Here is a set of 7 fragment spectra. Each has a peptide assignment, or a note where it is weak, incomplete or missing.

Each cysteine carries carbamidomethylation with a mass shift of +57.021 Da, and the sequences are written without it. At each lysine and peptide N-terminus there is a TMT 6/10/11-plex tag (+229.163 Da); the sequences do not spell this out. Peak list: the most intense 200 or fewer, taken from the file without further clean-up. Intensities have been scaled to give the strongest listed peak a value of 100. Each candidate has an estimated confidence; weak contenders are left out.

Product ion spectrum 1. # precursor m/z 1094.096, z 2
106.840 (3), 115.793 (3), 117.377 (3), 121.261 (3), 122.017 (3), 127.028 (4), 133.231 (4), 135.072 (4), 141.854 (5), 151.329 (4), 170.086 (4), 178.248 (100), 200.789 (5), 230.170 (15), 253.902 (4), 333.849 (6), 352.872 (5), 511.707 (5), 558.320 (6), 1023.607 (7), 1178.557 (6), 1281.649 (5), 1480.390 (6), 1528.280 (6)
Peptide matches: unassigned

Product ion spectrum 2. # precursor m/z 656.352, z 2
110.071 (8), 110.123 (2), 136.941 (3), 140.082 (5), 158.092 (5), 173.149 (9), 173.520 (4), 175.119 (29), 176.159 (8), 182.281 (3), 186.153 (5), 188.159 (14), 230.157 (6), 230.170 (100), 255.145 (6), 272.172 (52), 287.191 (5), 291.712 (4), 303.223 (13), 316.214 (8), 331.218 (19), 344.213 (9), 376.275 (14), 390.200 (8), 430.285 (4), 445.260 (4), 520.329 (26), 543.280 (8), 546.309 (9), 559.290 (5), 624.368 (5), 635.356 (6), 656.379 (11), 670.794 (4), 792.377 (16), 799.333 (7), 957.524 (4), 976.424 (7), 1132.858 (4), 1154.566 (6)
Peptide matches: unknown

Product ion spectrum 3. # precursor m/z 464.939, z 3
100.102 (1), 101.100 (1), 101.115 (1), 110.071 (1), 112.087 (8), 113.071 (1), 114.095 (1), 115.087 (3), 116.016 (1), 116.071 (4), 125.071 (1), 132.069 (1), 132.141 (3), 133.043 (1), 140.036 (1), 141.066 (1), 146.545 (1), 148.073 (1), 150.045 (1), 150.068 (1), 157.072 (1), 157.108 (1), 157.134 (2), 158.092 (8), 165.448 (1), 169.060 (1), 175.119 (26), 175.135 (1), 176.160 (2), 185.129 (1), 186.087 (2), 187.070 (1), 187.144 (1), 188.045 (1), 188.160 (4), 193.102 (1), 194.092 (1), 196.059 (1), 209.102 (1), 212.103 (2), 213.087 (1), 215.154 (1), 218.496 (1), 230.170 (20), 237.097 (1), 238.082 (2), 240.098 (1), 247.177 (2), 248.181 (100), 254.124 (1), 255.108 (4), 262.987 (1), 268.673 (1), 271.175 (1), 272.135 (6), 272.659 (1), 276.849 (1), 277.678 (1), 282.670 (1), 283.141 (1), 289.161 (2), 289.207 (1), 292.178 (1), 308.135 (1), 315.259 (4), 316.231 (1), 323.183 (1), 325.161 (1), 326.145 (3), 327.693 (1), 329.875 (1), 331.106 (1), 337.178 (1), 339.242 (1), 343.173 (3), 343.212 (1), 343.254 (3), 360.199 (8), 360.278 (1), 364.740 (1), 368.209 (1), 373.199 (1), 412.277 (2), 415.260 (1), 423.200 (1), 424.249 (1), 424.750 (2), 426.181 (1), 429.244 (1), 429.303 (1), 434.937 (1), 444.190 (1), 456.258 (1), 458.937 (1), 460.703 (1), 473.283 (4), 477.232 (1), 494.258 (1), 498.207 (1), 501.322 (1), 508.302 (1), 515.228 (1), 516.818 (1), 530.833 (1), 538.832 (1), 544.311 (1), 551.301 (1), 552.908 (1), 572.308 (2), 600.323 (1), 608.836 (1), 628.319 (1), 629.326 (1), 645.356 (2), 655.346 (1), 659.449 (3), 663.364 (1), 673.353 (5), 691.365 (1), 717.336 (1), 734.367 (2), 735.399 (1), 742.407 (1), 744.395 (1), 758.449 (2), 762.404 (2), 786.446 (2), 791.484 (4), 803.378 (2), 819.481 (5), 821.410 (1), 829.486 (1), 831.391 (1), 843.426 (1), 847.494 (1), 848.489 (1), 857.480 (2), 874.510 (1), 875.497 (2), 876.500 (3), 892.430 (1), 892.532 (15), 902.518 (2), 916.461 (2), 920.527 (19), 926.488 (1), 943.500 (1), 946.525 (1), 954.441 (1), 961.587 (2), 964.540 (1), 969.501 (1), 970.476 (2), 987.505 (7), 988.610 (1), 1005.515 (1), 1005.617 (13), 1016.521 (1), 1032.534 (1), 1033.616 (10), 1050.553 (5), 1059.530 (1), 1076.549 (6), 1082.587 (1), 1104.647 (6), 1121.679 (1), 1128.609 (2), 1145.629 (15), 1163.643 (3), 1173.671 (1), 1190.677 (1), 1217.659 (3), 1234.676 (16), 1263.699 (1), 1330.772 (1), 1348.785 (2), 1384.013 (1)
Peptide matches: unassigned

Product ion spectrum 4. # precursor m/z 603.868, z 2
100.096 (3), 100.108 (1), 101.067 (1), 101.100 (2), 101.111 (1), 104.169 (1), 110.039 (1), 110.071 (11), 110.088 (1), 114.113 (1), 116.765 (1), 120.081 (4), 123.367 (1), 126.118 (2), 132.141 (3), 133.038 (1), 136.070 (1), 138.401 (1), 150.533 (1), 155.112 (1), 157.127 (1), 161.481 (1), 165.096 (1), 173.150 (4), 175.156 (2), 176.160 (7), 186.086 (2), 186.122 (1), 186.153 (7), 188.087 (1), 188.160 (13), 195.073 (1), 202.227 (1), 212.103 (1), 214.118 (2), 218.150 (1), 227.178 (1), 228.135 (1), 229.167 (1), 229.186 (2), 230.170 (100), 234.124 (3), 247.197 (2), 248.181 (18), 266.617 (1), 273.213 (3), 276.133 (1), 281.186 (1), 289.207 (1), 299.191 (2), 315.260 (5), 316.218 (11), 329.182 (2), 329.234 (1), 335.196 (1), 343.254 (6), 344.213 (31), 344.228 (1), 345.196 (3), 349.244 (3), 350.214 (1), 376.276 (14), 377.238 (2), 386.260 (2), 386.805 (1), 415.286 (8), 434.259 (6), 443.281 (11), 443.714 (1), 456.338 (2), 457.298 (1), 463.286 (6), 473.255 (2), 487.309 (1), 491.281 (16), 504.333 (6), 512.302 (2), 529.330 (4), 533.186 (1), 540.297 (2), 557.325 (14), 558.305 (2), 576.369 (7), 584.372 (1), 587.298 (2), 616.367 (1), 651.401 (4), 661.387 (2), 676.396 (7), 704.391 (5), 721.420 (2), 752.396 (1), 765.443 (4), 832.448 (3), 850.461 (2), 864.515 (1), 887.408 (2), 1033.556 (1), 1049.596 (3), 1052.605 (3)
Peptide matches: unidentified

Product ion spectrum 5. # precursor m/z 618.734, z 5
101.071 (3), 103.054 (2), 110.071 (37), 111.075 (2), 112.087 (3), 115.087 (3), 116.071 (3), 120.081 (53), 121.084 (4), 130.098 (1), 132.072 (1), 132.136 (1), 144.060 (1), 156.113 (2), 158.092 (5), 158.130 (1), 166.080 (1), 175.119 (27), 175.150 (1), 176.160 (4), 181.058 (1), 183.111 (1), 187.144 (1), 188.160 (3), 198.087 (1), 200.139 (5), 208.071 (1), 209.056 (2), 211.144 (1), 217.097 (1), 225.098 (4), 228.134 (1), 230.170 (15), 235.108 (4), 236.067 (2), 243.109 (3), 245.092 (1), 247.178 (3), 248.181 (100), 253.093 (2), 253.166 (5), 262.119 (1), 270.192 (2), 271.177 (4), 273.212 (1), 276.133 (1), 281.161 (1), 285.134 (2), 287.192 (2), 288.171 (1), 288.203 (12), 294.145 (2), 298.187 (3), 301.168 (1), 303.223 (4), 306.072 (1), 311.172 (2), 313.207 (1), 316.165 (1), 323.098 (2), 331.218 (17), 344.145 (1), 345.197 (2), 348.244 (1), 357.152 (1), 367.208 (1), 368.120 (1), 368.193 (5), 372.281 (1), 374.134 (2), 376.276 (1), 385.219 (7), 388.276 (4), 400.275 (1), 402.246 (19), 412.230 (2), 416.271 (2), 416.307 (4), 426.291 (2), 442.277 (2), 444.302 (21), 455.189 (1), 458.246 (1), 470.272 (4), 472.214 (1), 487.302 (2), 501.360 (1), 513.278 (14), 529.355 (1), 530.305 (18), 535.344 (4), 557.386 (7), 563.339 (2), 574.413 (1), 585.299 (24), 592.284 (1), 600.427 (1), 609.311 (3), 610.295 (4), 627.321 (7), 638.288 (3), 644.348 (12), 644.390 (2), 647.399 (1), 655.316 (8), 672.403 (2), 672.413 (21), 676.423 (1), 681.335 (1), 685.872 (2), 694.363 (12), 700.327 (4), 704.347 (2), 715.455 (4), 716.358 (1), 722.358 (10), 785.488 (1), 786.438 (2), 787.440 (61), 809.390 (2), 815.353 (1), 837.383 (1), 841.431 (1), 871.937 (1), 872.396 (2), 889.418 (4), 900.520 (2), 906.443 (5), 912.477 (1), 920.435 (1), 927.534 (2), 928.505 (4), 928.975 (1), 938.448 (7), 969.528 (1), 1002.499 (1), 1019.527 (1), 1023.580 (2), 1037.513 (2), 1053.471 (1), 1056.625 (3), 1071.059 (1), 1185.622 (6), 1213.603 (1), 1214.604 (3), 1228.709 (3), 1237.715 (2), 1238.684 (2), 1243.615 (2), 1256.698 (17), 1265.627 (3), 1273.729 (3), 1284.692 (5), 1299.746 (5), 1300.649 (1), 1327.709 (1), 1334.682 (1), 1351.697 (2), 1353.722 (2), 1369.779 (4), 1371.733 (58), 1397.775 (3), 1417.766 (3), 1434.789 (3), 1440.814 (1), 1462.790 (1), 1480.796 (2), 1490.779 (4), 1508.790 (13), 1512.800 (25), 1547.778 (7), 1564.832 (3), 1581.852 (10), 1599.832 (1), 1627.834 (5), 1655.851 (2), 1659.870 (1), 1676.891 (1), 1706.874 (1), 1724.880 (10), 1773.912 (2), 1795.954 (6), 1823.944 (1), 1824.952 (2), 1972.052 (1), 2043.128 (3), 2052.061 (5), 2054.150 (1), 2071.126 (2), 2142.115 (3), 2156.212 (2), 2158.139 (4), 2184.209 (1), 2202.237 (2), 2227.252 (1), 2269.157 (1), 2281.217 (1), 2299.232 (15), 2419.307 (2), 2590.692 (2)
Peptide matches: not identified

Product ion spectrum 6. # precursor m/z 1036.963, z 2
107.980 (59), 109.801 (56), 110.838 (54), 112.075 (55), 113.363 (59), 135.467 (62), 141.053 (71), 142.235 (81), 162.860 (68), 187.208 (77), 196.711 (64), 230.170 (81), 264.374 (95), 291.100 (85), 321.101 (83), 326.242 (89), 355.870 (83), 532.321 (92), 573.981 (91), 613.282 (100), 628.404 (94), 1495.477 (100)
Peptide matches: no peptide assigned

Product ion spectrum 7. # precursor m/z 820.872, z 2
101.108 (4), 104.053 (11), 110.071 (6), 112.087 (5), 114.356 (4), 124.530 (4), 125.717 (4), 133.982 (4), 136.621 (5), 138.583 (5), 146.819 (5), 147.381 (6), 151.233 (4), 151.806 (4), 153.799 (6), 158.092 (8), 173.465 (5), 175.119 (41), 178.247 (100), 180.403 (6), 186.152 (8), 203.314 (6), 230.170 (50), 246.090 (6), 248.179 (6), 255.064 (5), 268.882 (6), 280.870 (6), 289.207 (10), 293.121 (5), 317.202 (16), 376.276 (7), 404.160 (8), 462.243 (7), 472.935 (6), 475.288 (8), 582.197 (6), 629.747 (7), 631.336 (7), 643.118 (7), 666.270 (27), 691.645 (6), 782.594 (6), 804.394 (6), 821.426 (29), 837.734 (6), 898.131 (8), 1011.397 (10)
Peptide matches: {"SWQGTADGGMMDR": "moderate"}
Fragment assignments: tag ion 230.170 | y1+ 175.119 | y6+ 666.270 | b1+ 317.202 | Imm-M 104.053 | a1+ 289.207 | a2+ 475.288 | y3-NH3+ 404.160 | y1-NH3+ 158.092 | b3+ 631.336 | internal-GGM 246.090 | Imm-R-NH3 112.087

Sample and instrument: Organism(s): Homo sapiens. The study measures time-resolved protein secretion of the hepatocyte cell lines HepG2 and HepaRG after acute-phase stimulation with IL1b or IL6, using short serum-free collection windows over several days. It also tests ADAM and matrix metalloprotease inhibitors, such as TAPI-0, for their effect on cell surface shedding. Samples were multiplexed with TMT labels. The protease used was trypsin. Acquisition instrument: Q Exactive.